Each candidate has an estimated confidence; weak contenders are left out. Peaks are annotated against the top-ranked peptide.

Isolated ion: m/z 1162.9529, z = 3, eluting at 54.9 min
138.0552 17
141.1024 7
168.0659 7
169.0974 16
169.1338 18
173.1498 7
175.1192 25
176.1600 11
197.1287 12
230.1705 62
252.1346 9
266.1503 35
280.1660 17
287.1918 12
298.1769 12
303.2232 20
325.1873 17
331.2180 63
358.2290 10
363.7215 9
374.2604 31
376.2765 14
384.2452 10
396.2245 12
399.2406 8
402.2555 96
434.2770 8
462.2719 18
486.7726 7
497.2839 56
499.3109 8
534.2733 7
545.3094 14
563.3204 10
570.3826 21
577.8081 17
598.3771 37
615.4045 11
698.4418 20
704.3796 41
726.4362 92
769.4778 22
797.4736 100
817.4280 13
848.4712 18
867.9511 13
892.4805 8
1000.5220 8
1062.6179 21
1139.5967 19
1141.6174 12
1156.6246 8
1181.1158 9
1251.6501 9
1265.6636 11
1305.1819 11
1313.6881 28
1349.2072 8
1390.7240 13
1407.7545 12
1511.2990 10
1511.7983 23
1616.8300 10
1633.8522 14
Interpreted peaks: y1 +R 175.1192, y5 497.2839, y9++ 486.7726, y11 +PS 1156.6246, b1 +[TMT6plex]-T 331.2180, b2 +A 402.2555, b3 +P 499.3109, b4 +V 598.3771, b5 +Q 726.4362, b6 +A 797.4736, b9 +PPA 1062.6179, y11-NH3 1139.5967, y14-CH4SO 1407.7545, y16-CH4SO 1633.8522, b2-H2O 384.2452, a1 303.2232, a2 374.2604, a4 570.3826, a5 698.4418, a6 769.4778, precursor-CH4SO+++ 1141.6174, internal AP-CO 141.1024, internal AP 169.0974, internal PV-CO 169.1338, internal PV 197.1287, internal PPG 252.1346, internal APP 266.1503, internal PVT-H2O 280.1660, internal PVT 298.1769, internal PVQ 325.1873, internal APVQ 396.2245, internal PPAPV 462.2719, internal PPAPVT 563.3204, intact tag 230.1705
Top candidate: [TMT6plex]-TAPVQAPPAPVTVTETPEPAM[Oxidation]PSGVYRPPGAR
Probability correct: 0.90
Modifications: a TMT 6/10/11-plex tag on the N-terminus and oxidation on M21 | Chemical formula: C152[13C]4H249N40[15N]O47S | Monoisotopic mass: 3485.8180 Da | Share of listed intensity explained: 71% | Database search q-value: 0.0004 | Species: Mus musculus | Observed mass: 3485.837 Da

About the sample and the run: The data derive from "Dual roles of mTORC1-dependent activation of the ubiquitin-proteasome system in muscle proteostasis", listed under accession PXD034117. Sample origin: Mus musculus. Cleaved with trypsin. What were the spectra measured on? Q Exactive HF.